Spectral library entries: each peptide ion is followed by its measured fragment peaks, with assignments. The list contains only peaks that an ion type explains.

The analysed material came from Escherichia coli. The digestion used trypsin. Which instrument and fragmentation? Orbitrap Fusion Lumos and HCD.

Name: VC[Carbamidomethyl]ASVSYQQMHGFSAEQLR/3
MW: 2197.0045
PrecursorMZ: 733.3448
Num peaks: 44
175.119 26 y1
204.081 36 internal C[Carbamidomethyl]A-CO
232.076 40 internal C[Carbamidomethyl]A
232.112 104 a2
260.107 421 b2
301.097 28 internal C[Carbamidomethyl]AS-H2O
319.108 30 internal C[Carbamidomethyl]AS
331.144 127 b3
400.166 84 b4-H2O
416.263 14 y3
418.177 64 b4
489.250 21 a5
499.235 46 b5-H2O
517.245 33 b5
522.766 35 y9++
545.307 14 y4
616.343 17 y5
652.317 31 y11++
700.322 135 y18+++
703.375 54 y6
707.340 19 y12-H2O++
707.836 51 y12-NH3++
716.346 60 y12++
727.343 44 prec-H2O+++
727.679 82 prec-H2O+++ M+1
797.877 143 y13++
832.388 19 y14-H2O++
832.884 26 y14-NH3++
841.393 539 y14++
850.444 37 y7
890.928 229 y15++
907.465 157 y8
925.438 14 y16-H2O++
925.936 31 y16-NH3++
934.444 469 y16++
960.957 47 y17-H2O++
961.456 71 y17-NH3++
969.962 999 y17++
1044.524 156 y9
1049.978 108 y18++
1175.565 65 y10
1303.622 57 y11
1431.683 26 y12
1432.683 28 y12 M+1
Confidence: 99%